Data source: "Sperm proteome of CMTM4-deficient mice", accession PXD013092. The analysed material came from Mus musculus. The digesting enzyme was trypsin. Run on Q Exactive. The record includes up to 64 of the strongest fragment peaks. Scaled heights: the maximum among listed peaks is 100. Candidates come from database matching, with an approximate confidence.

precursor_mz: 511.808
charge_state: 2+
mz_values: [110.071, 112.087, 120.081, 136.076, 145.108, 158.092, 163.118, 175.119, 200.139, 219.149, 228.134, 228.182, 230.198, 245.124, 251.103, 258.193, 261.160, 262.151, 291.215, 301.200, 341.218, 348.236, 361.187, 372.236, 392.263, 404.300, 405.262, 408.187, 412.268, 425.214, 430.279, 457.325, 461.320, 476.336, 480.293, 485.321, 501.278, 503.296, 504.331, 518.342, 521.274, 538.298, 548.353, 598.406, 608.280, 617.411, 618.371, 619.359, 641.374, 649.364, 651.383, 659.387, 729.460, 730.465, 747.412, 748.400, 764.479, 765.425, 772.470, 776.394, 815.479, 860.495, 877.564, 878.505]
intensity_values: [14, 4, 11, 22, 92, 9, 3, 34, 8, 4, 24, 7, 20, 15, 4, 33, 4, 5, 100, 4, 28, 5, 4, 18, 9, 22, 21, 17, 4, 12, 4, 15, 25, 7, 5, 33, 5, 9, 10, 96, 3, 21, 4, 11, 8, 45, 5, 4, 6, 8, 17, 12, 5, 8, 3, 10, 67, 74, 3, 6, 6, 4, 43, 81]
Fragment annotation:
intact tag	145.108
y6	765.425
y1	175.119
b1	258.193
b3	485.321
NLI internal	341.218
immonium Y	136.076
y4	538.298
a1	230.198
b2	372.236
y5	651.383
y3-NH3	408.187
a3	457.325
y2-NH3	245.124
y3	425.214
b4	598.406
y6-NH3	748.400
y1-NH3	158.092
p-NH3^2	503.296
y2	262.151
immonium R-NH3	112.087
y4-NH3	521.274
y6-H2O	747.412
Assignment: (+144.10)-INLIYSR
Confidence: 99%
Could also be: n/a
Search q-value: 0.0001; Measured neutral mass: 1021.601 Da